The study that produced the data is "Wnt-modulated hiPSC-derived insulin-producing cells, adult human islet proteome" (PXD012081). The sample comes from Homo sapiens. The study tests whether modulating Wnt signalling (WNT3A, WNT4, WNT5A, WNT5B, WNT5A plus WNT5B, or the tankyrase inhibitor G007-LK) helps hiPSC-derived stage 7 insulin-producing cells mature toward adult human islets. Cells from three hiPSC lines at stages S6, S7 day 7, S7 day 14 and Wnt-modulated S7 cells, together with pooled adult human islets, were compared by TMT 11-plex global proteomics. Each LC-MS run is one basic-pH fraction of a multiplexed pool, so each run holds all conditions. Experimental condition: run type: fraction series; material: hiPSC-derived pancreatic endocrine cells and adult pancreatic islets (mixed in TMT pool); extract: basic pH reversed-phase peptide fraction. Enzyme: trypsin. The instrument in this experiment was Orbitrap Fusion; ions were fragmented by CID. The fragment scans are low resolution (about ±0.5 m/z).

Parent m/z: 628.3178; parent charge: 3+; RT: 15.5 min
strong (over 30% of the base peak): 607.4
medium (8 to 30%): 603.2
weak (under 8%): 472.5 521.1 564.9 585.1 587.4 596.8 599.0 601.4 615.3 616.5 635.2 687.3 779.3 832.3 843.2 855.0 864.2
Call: [TMT6plex]-GAAGEPGRDGVPGGPGM[Oxidation]R
How sure: low, 60%
Competing matches: nothing close
Measured neutral mass: 1881.932 Da
Peak annotations: b5 = 615.3, b9^2 = 521.1, b11^2 = 599.0